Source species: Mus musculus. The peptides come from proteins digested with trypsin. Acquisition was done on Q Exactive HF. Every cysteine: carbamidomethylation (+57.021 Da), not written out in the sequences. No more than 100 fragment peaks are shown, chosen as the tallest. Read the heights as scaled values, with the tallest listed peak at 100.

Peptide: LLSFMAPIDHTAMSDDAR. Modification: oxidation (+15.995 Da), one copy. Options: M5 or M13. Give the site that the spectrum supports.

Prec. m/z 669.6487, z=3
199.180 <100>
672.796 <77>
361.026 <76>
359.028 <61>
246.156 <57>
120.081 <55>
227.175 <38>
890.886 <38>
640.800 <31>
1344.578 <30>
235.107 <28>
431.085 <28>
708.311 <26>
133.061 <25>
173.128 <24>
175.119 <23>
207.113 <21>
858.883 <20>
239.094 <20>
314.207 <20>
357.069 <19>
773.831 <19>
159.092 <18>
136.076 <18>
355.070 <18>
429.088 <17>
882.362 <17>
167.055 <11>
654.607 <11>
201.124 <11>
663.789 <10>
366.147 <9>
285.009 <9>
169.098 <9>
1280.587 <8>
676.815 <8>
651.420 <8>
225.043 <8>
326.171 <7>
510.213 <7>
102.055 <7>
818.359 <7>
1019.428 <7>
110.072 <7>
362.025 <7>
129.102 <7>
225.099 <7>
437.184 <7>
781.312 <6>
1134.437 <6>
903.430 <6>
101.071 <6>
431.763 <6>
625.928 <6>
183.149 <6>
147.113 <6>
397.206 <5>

The position is M13, as in LLSFMAPIDHTAM[Oxidation]SDDAR. Evidence: y(12)²⁺ at 672.796, y(13)²⁺ at 708.311 and y(12) at 1344.578. Fits M13. Does not fit M5.

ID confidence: 0.99
Fragment ions: 110.072 -> Imm-H; 120.081 -> Imm-F; 169.098 -> int. AP; 173.128 -> int. LS-CO; 175.119 -> y(1); 199.180 -> a(2); 201.124 -> int. LS; 207.113 -> int. SF-CO; 227.175 -> b(2); 235.107 -> int. SF; 246.156 -> y(2); 314.207 -> b(3); 326.171 -> int. PID; 366.147 -> int. SFM; 397.206 -> int. APID; 437.184 -> int. SFMA; 510.213 -> y(9)²⁺; 640.800 -> y(12)-CH4SO²⁺; 663.789 -> y(12)-H2O²⁺; 672.796 -> y(12)²⁺; 708.311 -> y(13)²⁺; 773.831 -> y(14)²⁺; 781.312 -> y(7); 818.359 -> y(8)-CH4SO; 858.883 -> y(16)-CH4SO²⁺; 882.362 -> y(8); 890.886 -> y(16)²⁺; 1019.428 -> y(9); 1134.437 -> y(10); 1280.587 -> y(12)-CH4SO; 1344.578 -> y(12)